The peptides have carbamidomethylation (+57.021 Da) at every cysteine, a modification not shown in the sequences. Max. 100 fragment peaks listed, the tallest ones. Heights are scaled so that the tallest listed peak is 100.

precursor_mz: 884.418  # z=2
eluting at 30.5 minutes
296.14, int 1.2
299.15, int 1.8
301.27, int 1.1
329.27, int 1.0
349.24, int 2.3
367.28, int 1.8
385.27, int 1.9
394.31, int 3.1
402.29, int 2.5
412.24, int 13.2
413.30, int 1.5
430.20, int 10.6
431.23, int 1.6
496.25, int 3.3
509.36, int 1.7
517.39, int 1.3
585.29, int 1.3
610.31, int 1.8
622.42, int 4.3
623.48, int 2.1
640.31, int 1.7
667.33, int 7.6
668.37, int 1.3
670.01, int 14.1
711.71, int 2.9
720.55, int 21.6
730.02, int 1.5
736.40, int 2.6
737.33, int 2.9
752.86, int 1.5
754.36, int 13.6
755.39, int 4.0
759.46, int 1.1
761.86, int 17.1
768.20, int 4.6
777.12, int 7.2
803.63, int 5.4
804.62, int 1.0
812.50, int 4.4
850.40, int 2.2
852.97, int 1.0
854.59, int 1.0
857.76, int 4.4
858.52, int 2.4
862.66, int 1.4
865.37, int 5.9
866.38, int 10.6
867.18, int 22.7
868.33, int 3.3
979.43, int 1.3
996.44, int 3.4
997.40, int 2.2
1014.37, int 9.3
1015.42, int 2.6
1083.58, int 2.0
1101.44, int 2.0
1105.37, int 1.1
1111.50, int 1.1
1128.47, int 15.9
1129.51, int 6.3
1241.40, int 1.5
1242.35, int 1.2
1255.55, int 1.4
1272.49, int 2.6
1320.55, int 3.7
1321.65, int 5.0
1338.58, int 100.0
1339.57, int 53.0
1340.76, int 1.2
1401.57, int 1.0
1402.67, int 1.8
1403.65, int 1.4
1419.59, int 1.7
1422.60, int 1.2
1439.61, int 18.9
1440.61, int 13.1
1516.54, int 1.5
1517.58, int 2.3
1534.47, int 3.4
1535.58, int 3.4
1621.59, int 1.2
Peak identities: 349.24 = y3+, 496.25 = y4+, 667.33 = y6+, 1014.37 = y9+, 1128.47 = y10+, 1338.58 = y12+, 670.01 = y12++, 1439.61 = y13+, 720.55 = y13++, 812.50 = y15++, 430.20 = b5+, 1101.44 = b11+, 1272.49 = b13+, 1419.59 = b14+, 865.37 = y8-H2O+, 866.38 = y8-NH3+, 1320.55 = y12-H2O+, 1321.65 = y12-NH3+, 412.24 = b5-H2O+, 622.42 = b7-H2O+, 1517.58 = b15-NH3+, 402.29 = a5+, 754.36 = y7+ or b8+, 413.30 = b5-H2O+ M+1, 431.23 = b5+ M+1, 623.48 = b7-H2O+ M+1, 668.37 = y6+ M+1, 1015.42 = y9+ M+1, 1129.51 = y10+ M+1, 1339.57 = y12+ M+1, 1440.61 = y13+ M+1
Proposed sequence: GSALTPINMESGNFDSK - 99%
Modifications: none; Chemical formula: C74H118N20O28S; Matched intensity: 72%; Cleavages seen: 8 of 16; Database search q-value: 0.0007; Source protein: Phosphotransferase (Tb10.70.5820, Q38C42); Measured neutral mass: 1766.821 Da; Order not fixed by the main ion series: G1-S2, A3-L4, P6-I7, M9-S11, G12-N13, D15-K17

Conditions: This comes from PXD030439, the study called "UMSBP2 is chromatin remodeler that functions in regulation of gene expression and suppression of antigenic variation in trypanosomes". The analysed material came from Trypanosoma brucei. Experimental condition: material: cell lysate; treatment: affinity pull-down with TbUMSBP2 bait; extract: high-salt eluate, SDS-PAGE gel band, tryptic digest. The sample was digested using trypsin. For these measurements the instrument was LTQ Orbitrap and fragmentation was done by CID. Expect fragment mass errors of up to 0.5 m/z.